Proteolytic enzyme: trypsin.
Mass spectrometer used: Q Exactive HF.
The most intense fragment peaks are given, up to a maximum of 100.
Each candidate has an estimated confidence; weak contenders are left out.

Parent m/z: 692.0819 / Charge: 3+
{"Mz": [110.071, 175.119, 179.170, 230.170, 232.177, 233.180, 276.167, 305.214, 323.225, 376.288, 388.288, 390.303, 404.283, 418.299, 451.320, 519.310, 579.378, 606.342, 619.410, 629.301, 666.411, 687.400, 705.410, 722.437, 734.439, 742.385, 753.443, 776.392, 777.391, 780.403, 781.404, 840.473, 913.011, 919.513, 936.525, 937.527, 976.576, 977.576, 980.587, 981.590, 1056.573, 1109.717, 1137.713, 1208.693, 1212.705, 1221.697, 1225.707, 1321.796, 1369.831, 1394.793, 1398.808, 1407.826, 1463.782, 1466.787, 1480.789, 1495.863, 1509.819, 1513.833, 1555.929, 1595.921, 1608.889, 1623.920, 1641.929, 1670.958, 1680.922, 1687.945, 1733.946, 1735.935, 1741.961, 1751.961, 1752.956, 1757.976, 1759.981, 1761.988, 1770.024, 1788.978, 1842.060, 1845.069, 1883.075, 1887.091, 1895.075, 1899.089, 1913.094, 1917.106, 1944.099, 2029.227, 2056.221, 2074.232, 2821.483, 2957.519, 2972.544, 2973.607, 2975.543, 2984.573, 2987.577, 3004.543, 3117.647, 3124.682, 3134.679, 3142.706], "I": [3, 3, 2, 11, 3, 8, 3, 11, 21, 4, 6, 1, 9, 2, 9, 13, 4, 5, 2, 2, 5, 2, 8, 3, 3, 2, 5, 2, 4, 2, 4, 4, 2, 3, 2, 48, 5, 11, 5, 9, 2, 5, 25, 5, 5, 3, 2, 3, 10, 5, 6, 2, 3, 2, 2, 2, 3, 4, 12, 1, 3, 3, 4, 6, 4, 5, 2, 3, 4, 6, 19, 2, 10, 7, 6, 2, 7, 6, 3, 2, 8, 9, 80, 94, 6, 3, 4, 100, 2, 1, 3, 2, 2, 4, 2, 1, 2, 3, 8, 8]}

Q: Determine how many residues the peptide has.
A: The peptide has 11 residues.

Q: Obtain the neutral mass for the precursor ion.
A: 2073.224 Da [(m/z − 1.00728) × 3].

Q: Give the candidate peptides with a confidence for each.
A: (+304.21)-VDSVK(+304.21)PSSSQK(+304.21), very strong, 99%

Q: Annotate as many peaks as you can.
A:
451.320 y1
579.378 y2
666.411 y3
753.443 y4
840.473 y5
937.527 y6
1369.831 y7
1555.929 y9
1670.958 y10
404.283 b1
519.310 b2
606.342 b3
705.410 b4
1137.713 b5
1321.796 b7
1495.863 b9
1623.920 b10
919.513 y6-H2O
687.400 b4-H2O
376.288 a1
1109.717 a5
1595.921 a10
2074.232 parent
619.410 int SVK(+304.21)
734.439 int DSVK(+304.21)
305.214 tag ion

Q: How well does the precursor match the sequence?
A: Theoretical m/z 692.0823; mass error -0.6 ppm.